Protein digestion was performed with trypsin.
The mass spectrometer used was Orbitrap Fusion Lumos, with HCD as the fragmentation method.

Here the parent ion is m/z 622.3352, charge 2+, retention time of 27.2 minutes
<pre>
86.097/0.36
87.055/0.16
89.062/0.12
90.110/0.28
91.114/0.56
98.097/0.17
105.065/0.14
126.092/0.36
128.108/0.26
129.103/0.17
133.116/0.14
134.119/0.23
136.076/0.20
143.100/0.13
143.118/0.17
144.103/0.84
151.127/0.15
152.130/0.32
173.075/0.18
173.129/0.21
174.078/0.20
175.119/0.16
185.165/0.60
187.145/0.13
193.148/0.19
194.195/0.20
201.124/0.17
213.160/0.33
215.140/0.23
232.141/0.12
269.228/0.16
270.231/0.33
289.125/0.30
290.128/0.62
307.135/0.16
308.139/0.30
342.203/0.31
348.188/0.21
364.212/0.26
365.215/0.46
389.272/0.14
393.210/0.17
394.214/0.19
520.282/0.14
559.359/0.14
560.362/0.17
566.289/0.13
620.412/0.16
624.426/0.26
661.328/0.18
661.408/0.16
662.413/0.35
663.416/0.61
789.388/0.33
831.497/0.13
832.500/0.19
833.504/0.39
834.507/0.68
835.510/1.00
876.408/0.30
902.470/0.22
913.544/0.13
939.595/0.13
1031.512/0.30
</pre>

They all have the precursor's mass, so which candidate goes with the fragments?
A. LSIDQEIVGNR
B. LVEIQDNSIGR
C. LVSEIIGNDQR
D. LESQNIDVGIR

Choose B, LVEIQDNSIGR.

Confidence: 99%
Marked peaks: a2 at 185.17, immonium L/I at 86.10, y7 at 789.39, b2 at 213.16, b3 at 342.20, y9 at 1031.51, y8 at 902.47, y6 at 661.33, immonium N at 87.06, y1 at 175.12, y2 at 232.14